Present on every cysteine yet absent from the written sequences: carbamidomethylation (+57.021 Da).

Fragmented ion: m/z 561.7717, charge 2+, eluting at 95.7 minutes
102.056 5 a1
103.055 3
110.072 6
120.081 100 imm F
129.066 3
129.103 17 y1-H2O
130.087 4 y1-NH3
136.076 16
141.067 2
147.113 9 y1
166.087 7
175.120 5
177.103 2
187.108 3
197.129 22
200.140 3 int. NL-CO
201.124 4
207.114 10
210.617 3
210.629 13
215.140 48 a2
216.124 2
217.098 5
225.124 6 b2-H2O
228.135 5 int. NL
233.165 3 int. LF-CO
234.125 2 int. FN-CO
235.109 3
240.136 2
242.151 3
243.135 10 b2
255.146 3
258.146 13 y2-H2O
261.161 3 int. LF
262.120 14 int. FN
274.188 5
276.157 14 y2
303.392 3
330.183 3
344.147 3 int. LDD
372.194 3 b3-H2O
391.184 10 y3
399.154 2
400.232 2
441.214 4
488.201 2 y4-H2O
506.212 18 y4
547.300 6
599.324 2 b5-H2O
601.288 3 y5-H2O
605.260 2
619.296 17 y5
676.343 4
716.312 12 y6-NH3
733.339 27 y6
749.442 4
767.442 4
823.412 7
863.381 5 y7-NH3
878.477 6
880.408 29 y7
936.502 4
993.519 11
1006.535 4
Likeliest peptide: ELFNLDDEK
Confidence: 99%
Elemental formula: C49H75N11O19; Theoretical neutral mass: 1121.5241 Da; Intensity explained: 67%; Backbone bonds with an ion: 7 of 8; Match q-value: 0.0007; Protein match: Serine hydroxymethyltransferase (Shmt, Q9W457)

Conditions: Sampled organism(s): Drosophila melanogaster. The digestion used trypsin. Peptides were fragmented with HCD.